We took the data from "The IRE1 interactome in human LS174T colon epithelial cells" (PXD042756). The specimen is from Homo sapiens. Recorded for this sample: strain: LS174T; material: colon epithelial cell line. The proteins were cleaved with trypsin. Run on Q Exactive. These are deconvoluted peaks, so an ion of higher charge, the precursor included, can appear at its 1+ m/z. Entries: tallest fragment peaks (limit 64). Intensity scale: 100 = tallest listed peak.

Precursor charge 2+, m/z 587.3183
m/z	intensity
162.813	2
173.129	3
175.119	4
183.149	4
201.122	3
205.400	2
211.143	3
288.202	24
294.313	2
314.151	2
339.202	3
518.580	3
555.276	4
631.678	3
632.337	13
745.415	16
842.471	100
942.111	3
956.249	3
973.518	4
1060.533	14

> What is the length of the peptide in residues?
Number of residues: 10.

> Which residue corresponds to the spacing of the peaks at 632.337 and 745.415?
The distance between the peaks is 113.078, which fits the residue mass of leucine or isoleucine (L/I), 113.084.

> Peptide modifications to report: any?
No, nothing to report.

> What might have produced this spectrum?
ISMPLQTDLR
Confidence: 0.99

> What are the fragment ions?
173.129 -> a2+ | 175.119 -> y1+ | 183.149 -> int(PL-CO) | 201.122 -> b2+ | 211.143 -> int(PL) | 288.202 -> y2+ | 314.151 -> b3-H2O+ | 339.202 -> int(PLQ) | 555.276 -> int(PLQTD) | 632.337 -> y5+ | 745.415 -> y6+ | 842.471 -> y7+ | 973.518 -> y8+ | 1060.533 -> y9+

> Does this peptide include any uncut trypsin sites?
None.

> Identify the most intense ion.
m/z 842.471 corresponds to y7+, i.e. the last 7 residues (PLQTDLR), charge 1+.

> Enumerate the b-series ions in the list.
b2.

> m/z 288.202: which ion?
m/z 288.202 is due to y2+, that is, the last 2 residues (LR), charge 1+.